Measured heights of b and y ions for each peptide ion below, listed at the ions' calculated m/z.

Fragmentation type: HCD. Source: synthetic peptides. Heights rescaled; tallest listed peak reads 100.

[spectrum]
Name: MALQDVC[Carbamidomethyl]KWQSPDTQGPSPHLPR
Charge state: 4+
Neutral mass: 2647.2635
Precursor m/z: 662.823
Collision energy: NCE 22
idx	Peak m/z	relative abundance	Ion
1	203.085	33	b2
2	316.169	22	b3
3	434.558	22	y12+++
4	444.228	11	b4
5	545.294	11	y10++
6	630.797	33	b10++
7	651.333	100	y12++
8	658.323	56	b6
9	664.323	33	y17+++
10	674.313	22	b11++
11	694.849	78	y13++
12	697.346	22	y18+++
13	735.688	67	y19+++
14	758.879	22	y14++
15	778.375	56	y20+++
16	816.069	44	y21+++
17	839.748	22	y22+++

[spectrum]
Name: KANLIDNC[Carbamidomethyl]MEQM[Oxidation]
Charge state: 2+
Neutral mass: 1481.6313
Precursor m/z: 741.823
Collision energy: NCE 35
idx	Peak m/z	relative abundance	Ion
1	166.053	100	y1
2	200.139	10	b2
3	294.112	30	y2
4	314.182	10	b3
5	385.214	5	b7++
6	423.154	3	y3
7	427.266	20	b4
8	465.229	8	b8++
9	540.350	31	b5
10	554.195	3	y4
11	655.377	17	b6
12	714.226	2	y5
13	769.420	9	b7
14	929.451	13	b8
15	1060.491	7	b9
16	1189.534	9	b10
17	1317.593	2	b11

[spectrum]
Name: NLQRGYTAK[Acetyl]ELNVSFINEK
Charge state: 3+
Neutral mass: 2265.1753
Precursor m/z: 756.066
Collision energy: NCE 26
idx	Peak m/z	relative abundance	Ion
1	147.113	14	y1
2	228.134	18	b2
3	276.155	11	y2
4	390.198	32	y3
5	475.751	3	y8++
6	503.282	18	y4
7	512.294	4	b4
8	537.788	31	b9++
9	602.309	56	b10++
10	650.351	26	y5
11	658.852	10	b11++
12	681.867	5	y11++
13	715.873	13	b12++
14	732.379	26	b6
15	737.383	100	y6
16	765.407	40	b13++
17	833.426	25	b7
18	836.451	45	y7
19	849.441	6	y14++
20	904.464	49	b8
21	950.494	67	y8
22	1020.031	25	y17++
23	1063.578	35	y9
24	1074.569	30	b9
25	1076.573	4	y18++
26	1192.621	28	y10
27	1203.612	37	b10
28	1316.696	5	b11

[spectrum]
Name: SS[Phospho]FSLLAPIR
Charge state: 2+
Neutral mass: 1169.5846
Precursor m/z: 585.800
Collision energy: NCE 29
idx	Peak m/z	relative abundance	Ion
1	175.119	6	y1
2	255.038	5	b2
3	385.256	45	y3
4	456.293	88	y4
5	489.138	2	b4
6	569.377	100	y5
7	682.461	41	y6
8	769.493	68	y7
9	916.561	9	y8

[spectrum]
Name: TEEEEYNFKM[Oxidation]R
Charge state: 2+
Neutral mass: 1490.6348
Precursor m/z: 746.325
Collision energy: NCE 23
idx	Peak m/z	relative abundance	Ion
1	175.119	11	y1
2	231.098	41	b2
3	322.154	18	y2
4	360.140	14	b3
5	450.249	16	y3
6	489.183	14	b4
7	566.758	21	y8++
8	597.318	17	y4
9	618.225	15	b5
10	631.280	100	y9++
11	695.801	19	y10++
12	711.361	25	y5
13	781.289	12	b6
14	874.424	39	y6
15	1003.467	30	y7
16	1042.400	6	b8
17	1132.509	18	y8
18	1261.552	14	y9

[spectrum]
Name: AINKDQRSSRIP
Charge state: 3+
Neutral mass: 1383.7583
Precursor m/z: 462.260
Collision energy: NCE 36
idx	Peak m/z	relative abundance	Ion
1	116.071	15	y1
2	185.128	7	b2
3	413.730	7	b7++
4	422.243	93	y7++
5	479.757	9	y8++
6	542.293	6	b5
7	543.804	19	y9++
8	559.320	8	y5
9	600.826	100	y10++
10	657.368	11	y11++
11	826.453	5	b7

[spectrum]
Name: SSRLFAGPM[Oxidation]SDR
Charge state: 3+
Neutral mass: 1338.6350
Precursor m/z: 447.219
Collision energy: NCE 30
idx	Peak m/z	relative abundance	Ion
1	175.119	20	y1
2	290.146	4	y2
3	296.166	2	b5++
4	311.137	100	y5++
5	331.172	13	b3
6	331.685	2	b6++
7	339.647	27	y6++
8	360.195	2	b7++
9	375.166	3	y7++
10	377.178	52	y3
11	408.722	3	b8++
12	444.257	11	b4
13	524.213	42	y4
14	583.293	1	y10++
15	591.325	34	b5
16	621.266	27	y5
17	626.809	3	y11++
18	662.362	34	b6
19	678.288	21	y6
20	719.383	88	b7
21	749.325	8	y7

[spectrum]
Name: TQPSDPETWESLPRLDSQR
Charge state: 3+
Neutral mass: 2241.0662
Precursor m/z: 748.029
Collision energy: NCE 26
idx	Peak m/z	relative abundance	Ion
1	230.114	28	b2
2	390.210	3	y3
3	693.860	1	y11++
4	744.384	2	y12++
5	857.431	34	y14++
6	914.945	5	y15++
7	958.461	5	y16++
8	1006.987	100	y17++

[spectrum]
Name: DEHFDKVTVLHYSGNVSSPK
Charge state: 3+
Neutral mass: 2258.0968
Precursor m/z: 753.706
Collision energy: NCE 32
idx	Peak m/z	relative abundance	Ion
1	147.113	21	y1
2	244.166	99	y2
3	245.077	4	b2
4	331.198	22	y3
5	382.136	75	b3
6	418.230	14	y4
7	486.725	3	b8++
8	517.298	3	y5
9	529.204	20	b4
10	536.259	5	b9++
11	538.262	56	y10++
12	594.804	13	y11++
13	644.231	19	b5
14	644.338	4	y12++
15	661.330	38	b11++
16	688.362	20	y7
17	694.862	10	y13++
18	742.862	19	b12++
19	744.396	13	y14++
20	772.326	12	b6
21	775.394	77	y8
22	786.378	5	b13++
23	808.444	9	y15++
24	865.957	18	y16++
25	871.394	10	b7
26	871.910	18	b15++
27	938.458	100	y9
28	972.442	5	b8
29	1008.477	13	b18++
30	1071.510	5	b9
31	1075.517	42	y10
32	1184.595	21	b10
33	1188.601	13	y11

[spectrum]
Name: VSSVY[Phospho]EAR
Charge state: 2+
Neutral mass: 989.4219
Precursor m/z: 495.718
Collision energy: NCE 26
idx	Peak m/z	relative abundance	Ion
1	175.119	4	y1
2	187.108	43	b2
3	246.156	10	y2
4	274.140	3	b3
5	359.152	12	y5++
6	375.199	6	y3
7	402.668	50	y6++
8	446.184	28	y7++
9	618.228	67	y4
10	717.297	26	y5
11	804.329	100	y6
12	891.361	71	y7

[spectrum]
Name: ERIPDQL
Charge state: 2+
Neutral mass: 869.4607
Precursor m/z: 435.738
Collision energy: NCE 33
idx	Peak m/z	relative abundance	Ion
1	132.102	25	y1
2	260.160	2	y2
3	286.151	34	b2
4	306.161	2	b5++
5	370.190	1	b6++
6	399.235	33	b3
7	472.240	2	y4
8	496.288	1	b4
9	611.315	100	b5
10	739.373	29	b6

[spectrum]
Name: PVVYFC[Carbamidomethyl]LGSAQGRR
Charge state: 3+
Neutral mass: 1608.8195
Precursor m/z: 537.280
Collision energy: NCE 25
idx	Peak m/z	relative abundance	Ion
1	197.128	22	b2
2	296.197	7	b3
3	459.260	1	b4
4	502.756	3	y9++
5	576.291	12	y10++
6	657.822	39	y11++
7	707.356	100	y12++
8	756.891	21	y13++

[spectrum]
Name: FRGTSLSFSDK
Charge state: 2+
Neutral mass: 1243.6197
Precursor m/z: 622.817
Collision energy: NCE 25
idx	Peak m/z	relative abundance	Ion
1	147.113	57	y1
2	262.140	50	y2
3	304.177	16	b2
4	349.172	48	y3
5	462.246	4	b4
6	492.251	5	b9++
7	496.240	22	y4
8	549.278	8	b5
9	549.764	13	b10++
10	583.272	28	y5
11	662.362	34	b6
12	696.356	4	y6
13	749.394	36	b7
14	783.388	5	y7
15	896.462	44	b8
16	941.457	30	y9
17	983.495	39	b9
18	1098.521	100	b10